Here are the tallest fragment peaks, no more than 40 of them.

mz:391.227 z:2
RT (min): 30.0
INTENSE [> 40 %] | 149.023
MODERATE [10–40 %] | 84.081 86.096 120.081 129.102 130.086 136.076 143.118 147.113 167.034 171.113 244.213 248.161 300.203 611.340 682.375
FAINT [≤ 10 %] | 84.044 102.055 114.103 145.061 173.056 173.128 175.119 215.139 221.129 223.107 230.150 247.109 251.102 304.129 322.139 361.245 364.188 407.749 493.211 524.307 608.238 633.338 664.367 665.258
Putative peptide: VASYITK, probability 0.99
Modified residues: none
Formula: C36H60N8O11
Calculated monoisotopic mass: 780.4382 Da
Intensity explained: 57%
Bonds covered: 6 of 6
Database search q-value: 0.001
Protein's organism: Entamoeba histolytica
Neutral mass: 780.439 Da
Assigned peaks: y1 at 147.113; y2 at 248.161; y3 at 361.245; y4 at 524.307; y5 at 611.340; y6 at 682.375; b2 at 171.113; y1-H2O at 129.102; y1-NH3 at 130.086; y6-H2O at 664.367; a2 at 143.118; a3 at 230.150; int. IT at 215.139; int. SY-CO at 223.107; int. SY at 251.102; int. ASY-H2O at 304.129; int. ASY at 322.139; int. SYI at 364.188; imm K-NH3 at 84.081; imm L/I at 86.096; imm Y at 136.076

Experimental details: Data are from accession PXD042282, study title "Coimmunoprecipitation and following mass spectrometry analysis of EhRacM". The sample material stems from Entamoeba histolytica HM-1:IMSS. Conditions of this sample: strain: HM-1:IMSS; material: trophozoites; genotype: HA-EhRacM overexpression; treatment: DSP crosslinking; medium: BIS medium; extract: anti-HA co-immunoprecipitation eluate. The digesting enzyme was trypsin. Mass spectrometer used: Orbitrap Fusion Lumos.